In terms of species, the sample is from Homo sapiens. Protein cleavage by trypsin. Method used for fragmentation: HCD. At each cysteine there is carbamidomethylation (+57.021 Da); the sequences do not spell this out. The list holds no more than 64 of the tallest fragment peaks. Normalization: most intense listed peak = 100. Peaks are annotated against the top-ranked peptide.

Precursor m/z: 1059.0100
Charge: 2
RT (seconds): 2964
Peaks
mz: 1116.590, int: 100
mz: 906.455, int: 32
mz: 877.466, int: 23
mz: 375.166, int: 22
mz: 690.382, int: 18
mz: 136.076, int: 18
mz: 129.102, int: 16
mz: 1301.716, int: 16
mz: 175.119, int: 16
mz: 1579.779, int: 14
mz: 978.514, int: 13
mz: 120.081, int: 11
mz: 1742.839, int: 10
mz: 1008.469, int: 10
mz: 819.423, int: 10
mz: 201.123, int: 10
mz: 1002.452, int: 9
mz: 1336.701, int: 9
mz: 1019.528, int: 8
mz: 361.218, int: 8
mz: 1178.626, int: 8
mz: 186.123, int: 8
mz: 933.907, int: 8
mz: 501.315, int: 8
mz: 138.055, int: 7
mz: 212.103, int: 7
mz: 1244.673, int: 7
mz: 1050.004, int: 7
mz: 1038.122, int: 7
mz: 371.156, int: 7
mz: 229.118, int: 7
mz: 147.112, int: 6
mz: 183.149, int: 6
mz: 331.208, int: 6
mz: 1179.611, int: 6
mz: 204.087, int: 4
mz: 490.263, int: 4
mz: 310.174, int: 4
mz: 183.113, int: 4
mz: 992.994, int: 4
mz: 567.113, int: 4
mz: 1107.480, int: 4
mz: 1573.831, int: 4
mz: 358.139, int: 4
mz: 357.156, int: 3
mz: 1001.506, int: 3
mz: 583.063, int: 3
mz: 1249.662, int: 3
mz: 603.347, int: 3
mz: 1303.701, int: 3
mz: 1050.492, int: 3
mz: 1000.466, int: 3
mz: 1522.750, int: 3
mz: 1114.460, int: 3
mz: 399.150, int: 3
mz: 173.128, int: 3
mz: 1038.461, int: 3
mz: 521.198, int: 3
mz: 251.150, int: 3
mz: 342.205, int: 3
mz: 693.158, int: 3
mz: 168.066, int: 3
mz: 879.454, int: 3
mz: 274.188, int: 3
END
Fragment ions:
| m/z | ion |
|---|---|
| 175.119 | y1 |
| 274.188 | y2 |
| 361.218 | y3 |
| 490.263 | y4 |
| 603.347 | y5 |
| 690.382 | y6 |
| 819.423 | y7 |
| 906.455 | y8 |
| 1116.590 | y10 |
| 1301.716 | y12 |
| 1050.004 | p-18(2+) |
| 1050.492 | p-17(2+) |
| 173.128 | internal IS-28 |
| 183.113 | internal IS-18 |
| 186.123 | internal GK |
| 201.123 | internal IS |
Hits: {"[Acetyl]-GPTDCGWGKPISESLESVR": 0.99}
Mods: acetylation on the N-terminus
Elemental formula: C90H141N25O32S
Calculated monoisotopic mass: 2115.9895 Da
Share of listed intensity explained: 43%
Bond coverage: 10 of 18
Neutral mass: 2116.005 Da
Residues whose order the peaks leave open: G1-W7, G8-K9, P10-I11